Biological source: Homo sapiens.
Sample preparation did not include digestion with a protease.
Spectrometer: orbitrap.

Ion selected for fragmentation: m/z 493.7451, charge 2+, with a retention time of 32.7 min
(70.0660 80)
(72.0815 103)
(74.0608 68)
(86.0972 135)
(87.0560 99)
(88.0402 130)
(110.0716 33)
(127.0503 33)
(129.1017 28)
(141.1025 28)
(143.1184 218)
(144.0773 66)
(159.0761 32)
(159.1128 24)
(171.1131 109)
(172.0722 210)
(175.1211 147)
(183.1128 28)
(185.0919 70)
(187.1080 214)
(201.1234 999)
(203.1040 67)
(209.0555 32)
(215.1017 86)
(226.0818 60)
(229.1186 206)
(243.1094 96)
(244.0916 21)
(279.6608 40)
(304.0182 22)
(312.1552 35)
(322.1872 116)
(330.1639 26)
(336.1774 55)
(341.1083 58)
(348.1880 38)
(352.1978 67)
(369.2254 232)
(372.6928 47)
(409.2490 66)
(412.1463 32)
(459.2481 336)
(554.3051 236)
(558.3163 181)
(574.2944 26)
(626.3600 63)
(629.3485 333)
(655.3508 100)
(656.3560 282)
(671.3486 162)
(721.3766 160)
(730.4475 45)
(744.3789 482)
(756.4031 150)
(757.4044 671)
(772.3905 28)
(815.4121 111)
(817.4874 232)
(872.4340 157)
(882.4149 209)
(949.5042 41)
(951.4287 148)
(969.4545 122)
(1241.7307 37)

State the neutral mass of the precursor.
985.476 Da, i.e. (m/z − 1.00728) × 2.

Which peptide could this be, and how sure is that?
NGADAVHFR
Estimated confidence: 99%

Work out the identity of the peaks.
imm V at 72.0815, a1 at 87.0560, imm D at 88.0402, imm H at 110.0716, a2 at 144.0773, b2 at 172.0722, y1 at 175.1211, b3-NH3 at 226.0818, b3 at 243.1094, int(GAD) at 244.0916, y4 2+ at 279.6608, y2 at 322.1872, b4-NH3 at 341.1083, y6 2+ at 372.6928, b5-NH3 at 412.1463, y3 at 459.2481, y4 at 558.3163, y5 at 629.3485, y6 at 744.3789, y7 at 815.4121, y8 at 872.4340
Another precursor seems to contribute: DITTGQPPR (2+), giving b2 at 229.1186, b3 at 330.1639, y3 at 369.2254, y5 at 554.3051, y6 at 655.3508, y7 at 756.4031